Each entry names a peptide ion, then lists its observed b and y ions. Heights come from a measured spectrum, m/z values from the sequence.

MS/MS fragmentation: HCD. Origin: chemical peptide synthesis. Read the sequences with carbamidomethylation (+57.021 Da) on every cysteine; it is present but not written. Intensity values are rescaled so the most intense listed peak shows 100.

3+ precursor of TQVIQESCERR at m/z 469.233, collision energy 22
166.114	1	y2++
175.119	1	y1
230.114	26	b2
310.650	1	y4++
329.182	5	b3
331.220	1	y2
354.166	1	y5++
418.688	2	y6++
442.266	1	b4
482.717	8	y7++
539.259	32	y8++
570.325	1	b5
588.793	100	y9++
652.822	5	y10++
707.325	1	y5
1075.472	1	b9

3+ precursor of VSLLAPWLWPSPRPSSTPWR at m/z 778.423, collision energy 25
187.108	2	b2
300.192	4	b3
413.276	6	b4
484.313	8	b5
634.331	8	y11++
727.370	8	y12++
783.912	4	y13++
876.952	3	y14++
925.478	100	y15++
960.997	24	y16++
1017.539	8	y17++
1074.081	3	y18++

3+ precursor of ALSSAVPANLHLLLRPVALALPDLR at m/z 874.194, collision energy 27
175.119	1	y1
185.128	3	b2
272.160	2	b3
288.203	12	y2
430.230	9	b5
529.298	9	b6
610.877	1	y11++
723.961	1	y13++
780.503	1	y14++
849.033	2	y15++
868.525	2	y8
962.596	2	y17++
998.115	3	y18++
1046.641	100	y19++
1096.176	12	y20++
1131.694	4	y21++
1167.189	2	b23++
1175.210	4	y22++
1218.726	9	y23++

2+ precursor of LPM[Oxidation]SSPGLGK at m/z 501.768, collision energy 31
147.113	13	y1
204.134	11	y2
211.144	4	b2
317.218	2	y3
358.180	1	b3
396.700	3	y8++
445.226	100	y9++
471.293	5	y5
558.325	2	y6
645.357	8	y7
686.318	2	b7
792.392	10	y8
889.445	4	y9

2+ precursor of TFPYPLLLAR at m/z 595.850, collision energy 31
175.119	2	y1
246.156	1	y2
249.123	11	b2
341.734	25	y6++
346.176	2	b3
359.240	2	y3
423.266	5	y7++
471.792	12	y8++
472.324	5	y4
545.326	1	y9++
585.408	4	y5
682.461	100	y6
845.524	10	y7
942.577	73	y8

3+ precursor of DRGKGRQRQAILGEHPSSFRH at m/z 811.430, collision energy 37
156.077	65	y1
272.135	22	b2
312.178	6	y2
329.157	5	b3
365.685	6	y6++
434.215	4	y7++
457.252	8	b4
477.771	16	b8++
633.310	6	y5
670.374	7	b6
718.913	8	b13++
730.363	100	y6
783.435	20	b14++
817.929	9	y14++
851.964	10	b15++
867.422	35	y7
881.958	10	y15++
1052.567	20	y18++
1053.486	11	y9
1061.057	9	b19++
1081.078	7	y19++
1166.570	6	y10

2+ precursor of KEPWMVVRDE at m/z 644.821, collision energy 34
148.060	13	y1
258.145	23	b2
263.087	2	y2
355.198	3	b3
419.188	14	y3
467.726	3	y7++
516.253	63	y8++
518.257	30	y4
541.277	2	b4
571.295	1	b9++
617.325	45	y5
748.366	88	y6
771.386	2	b6
934.445	39	y7
1031.498	100	y8
1160.541	11	y9

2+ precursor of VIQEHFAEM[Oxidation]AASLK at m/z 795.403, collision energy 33
147.113	100	y1
213.160	41	b2
260.197	45	y2
341.218	29	b3
347.229	42	y3
418.266	18	y4
470.261	19	b4
477.738	12	b8++
489.303	12	y5
551.255	14	b9++
560.776	47	y10++
586.774	15	b10++
607.320	32	b5
636.339	15	y6
689.327	27	y12++
745.869	30	y13++
754.388	36	b6
765.381	12	y7
825.425	22	b7
836.418	40	y8
954.468	31	b8
983.487	36	y9
1120.546	29	y10
1172.541	13	b10
1243.578	11	b11
1249.588	18	y11
1330.610	14	b12

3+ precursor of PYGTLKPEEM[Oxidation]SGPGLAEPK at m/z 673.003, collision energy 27
147.113	4	y1
244.166	79	y2
261.123	55	b2
318.145	14	b3
356.205	13	y7++
373.208	5	y3
379.216	1	b7++
384.716	3	y8++
419.193	9	b4
428.232	1	y9++
443.737	2	b8++
444.245	9	y4
501.750	3	y10++
508.258	4	b9++
532.277	7	b5
557.329	2	y5
566.271	1	y11++
581.776	8	b10++
614.351	4	y6
625.292	4	b11++
630.792	1	y12++
653.803	7	b12++
660.372	10	b6
679.319	23	y13++
702.329	1	b13++
711.404	22	y7
730.840	4	b14++
743.366	12	y14++
768.425	12	y8
787.382	4	b15++
799.908	8	y15++
822.901	3	b16++
850.432	9	y16++
855.457	14	y9
878.943	100	y17++
886.467	2	b8
887.422	6	b17++
960.475	46	y18++
1002.492	3	y10
1015.509	3	b9
1131.535	2	y11
1162.545	1	b10
1249.577	1	b11
1260.578	1	y12
1306.598	2	b12
1357.630	17	y13
1485.725	1	y14